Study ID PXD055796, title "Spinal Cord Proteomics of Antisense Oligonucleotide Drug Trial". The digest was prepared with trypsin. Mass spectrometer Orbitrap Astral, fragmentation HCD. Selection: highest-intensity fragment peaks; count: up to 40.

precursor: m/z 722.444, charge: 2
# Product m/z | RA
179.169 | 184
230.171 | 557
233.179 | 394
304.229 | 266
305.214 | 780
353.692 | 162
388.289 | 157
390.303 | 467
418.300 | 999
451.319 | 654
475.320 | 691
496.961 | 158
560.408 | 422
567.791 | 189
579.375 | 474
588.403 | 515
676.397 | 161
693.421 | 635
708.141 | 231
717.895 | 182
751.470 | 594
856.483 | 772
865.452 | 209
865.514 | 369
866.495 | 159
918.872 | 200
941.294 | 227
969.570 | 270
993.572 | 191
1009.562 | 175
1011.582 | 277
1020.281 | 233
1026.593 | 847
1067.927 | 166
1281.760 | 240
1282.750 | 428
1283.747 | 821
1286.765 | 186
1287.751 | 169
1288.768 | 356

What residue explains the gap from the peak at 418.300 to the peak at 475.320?
The residue matching the gap of 57.020 is glycine (G), residue mass 57.021.

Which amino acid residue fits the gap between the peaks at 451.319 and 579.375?
Difference 128.056, in line with glutamine (Q) (residue mass 128.059).

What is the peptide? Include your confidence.
[TMTpro]-IGLYNQK[TMTpro] 0.99

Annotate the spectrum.
305.214: intact tag, 390.303: a1, 418.300: b1, 451.319: y1, 475.320: b2, 560.408: a3, 579.375: y2, 588.403: b3, 676.397: y3-NH3, 693.421: y3, 751.470: b4, 856.483: y4, 865.514: b5, 969.570: y5, 993.572: b6, 1009.562: y6-NH3, 1026.593: y6